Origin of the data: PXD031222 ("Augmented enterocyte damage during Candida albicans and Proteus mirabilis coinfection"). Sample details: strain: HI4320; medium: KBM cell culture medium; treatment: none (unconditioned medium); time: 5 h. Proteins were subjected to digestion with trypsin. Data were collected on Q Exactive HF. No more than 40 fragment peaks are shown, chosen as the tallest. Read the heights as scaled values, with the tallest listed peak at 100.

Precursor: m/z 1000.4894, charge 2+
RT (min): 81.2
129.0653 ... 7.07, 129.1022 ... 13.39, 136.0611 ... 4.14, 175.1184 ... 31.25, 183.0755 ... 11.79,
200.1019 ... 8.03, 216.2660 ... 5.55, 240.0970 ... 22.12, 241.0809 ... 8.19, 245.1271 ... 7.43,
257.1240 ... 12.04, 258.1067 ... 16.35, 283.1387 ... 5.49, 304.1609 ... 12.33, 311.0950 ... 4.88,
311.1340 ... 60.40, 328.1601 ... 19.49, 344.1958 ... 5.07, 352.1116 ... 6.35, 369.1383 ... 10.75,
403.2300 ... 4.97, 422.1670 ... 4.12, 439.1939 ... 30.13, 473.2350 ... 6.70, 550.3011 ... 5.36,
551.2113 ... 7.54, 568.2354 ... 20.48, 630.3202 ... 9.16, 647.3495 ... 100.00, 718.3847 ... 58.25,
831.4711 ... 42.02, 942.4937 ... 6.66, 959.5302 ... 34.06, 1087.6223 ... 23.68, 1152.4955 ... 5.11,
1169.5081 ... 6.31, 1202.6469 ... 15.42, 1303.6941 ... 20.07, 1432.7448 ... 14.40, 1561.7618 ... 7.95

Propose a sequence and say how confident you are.
[-17.0265]-QAQQEETDKQLAPFVER
ID confidence: near certain
Other contenders: n/a

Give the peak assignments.
175.12 y1+; 304.16 y2+; 403.23 y3+; 550.30 y4+; 647.35 y5+; 718.38 y6+; 831.47 y7+; 959.53 y8+; 1087.62 y9+; 1202.65 y10+; 1303.69 y11+; 1432.74 y12+; 1561.76 y13+; 183.08 b2+; 311.13 b3+; 439.19 b4+; 568.24 b5+; 1169.51 b10+; 630.32 y5-NH3+; 942.49 y8-NH3+; 422.17 b4-NH3+; 551.21 b5-NH3+; 1152.50 b10-NH3+; 283.14 a3+; 200.10 AQ internal; 240.10 QE-H2O internal; 245.13 PF internal; 257.12 QQ internal; 258.11 QE internal; 328.16 AQQ internal; 344.20 PFV internal; 473.24 TDKQ internal

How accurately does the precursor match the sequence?
theoretical_mz=1000.4896; error=-0.2 ppm.

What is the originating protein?
Chaperone protein HtpG (htpG, B4F1Q3, Proteus mirabilis), residues 499 to 515.